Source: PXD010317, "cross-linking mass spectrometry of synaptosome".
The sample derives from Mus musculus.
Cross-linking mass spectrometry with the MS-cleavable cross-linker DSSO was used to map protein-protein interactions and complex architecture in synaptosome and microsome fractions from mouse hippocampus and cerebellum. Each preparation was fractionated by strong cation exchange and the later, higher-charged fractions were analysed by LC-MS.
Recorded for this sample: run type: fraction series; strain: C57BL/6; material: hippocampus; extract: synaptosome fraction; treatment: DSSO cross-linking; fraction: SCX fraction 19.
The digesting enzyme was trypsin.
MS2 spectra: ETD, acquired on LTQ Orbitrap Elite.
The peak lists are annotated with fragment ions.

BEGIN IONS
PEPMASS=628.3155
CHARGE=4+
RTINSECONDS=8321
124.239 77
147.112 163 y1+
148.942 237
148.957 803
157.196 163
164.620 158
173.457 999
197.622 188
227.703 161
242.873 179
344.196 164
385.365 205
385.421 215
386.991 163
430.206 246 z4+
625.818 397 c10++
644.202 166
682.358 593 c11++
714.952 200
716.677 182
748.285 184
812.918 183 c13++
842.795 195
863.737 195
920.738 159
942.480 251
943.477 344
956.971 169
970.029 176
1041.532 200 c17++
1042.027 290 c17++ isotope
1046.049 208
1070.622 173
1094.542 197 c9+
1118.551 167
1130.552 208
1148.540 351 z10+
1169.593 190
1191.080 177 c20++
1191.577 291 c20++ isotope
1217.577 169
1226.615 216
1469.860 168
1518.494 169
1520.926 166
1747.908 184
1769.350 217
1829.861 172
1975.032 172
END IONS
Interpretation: EEFRPSAPYRIFNTWLGDPSK
Certainty: 0.90
Lower-ranked matches: none found
Modified residues: none; Calculated monoisotopic mass: 2509.2390 Da; Mass error: -2.4 ppm; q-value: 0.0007; From protein: 4-aminobutyrate aminotransferase, mitochondrial (Abat, P61922); Location: 368-388; Organism: Mus musculus; Order taken from the database: E1-Y9, F12-N13, T14-G17, D18-S20